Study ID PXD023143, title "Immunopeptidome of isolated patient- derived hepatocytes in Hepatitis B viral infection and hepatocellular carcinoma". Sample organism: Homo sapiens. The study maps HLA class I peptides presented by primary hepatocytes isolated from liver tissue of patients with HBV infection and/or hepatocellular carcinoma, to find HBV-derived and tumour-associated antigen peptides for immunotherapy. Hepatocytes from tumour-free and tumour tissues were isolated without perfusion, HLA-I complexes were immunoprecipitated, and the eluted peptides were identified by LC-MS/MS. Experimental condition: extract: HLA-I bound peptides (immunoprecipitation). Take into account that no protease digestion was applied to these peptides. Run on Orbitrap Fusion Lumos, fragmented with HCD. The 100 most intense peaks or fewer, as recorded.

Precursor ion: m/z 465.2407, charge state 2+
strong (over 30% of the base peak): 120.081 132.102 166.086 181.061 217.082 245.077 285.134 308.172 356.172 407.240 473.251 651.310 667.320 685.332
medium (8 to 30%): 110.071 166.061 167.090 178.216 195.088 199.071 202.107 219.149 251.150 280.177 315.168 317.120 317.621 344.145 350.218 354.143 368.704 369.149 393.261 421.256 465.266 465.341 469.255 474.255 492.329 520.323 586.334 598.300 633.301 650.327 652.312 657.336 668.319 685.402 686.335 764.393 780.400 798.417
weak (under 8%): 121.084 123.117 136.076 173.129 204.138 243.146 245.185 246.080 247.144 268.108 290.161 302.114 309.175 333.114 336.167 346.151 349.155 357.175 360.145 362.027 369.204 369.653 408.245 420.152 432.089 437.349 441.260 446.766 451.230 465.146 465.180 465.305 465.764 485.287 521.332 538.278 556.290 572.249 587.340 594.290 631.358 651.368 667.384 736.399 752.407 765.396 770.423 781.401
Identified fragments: 166.09 -> y1, 473.25 -> y4, 586.33 -> y5, 685.40 -> y6, 245.08 -> b2, 344.15 -> b3, 594.29 -> b5, 651.31 -> b6, 764.39 -> b7, 633.30 -> b6-18, 217.08 -> a2, 736.40 -> a7, 308.17 -> internal IHG, 350.22 -> internal VIH, 407.24 -> internal VIHG, 421.26 -> internal IHGI, 110.07 -> immonium H, 120.08 -> immonium F, 121.08 -> immonium F isotope, 167.09 -> y1 isotope, 246.08 -> b2 isotope, 309.18 -> internal IHG isotope, 408.25 -> internal VIHG isotope, 474.26 -> y4 isotope, 587.34 -> y5 isotope, 652.31 -> b6 isotope, 765.40 -> b7 isotope
Peptide call: DEVIHGIF
Posterior probability: 0.99
PTMs: none; Precursor error: +1.5 ppm; Explained intensity: 44%; Cleavages seen: 6 of 7; Protein: Transportin-3 (TNPO3, Q9Y5L0); Location: 358-365; Measured neutral mass: 928.467 Da; Order not shown by the fragments: D1-E2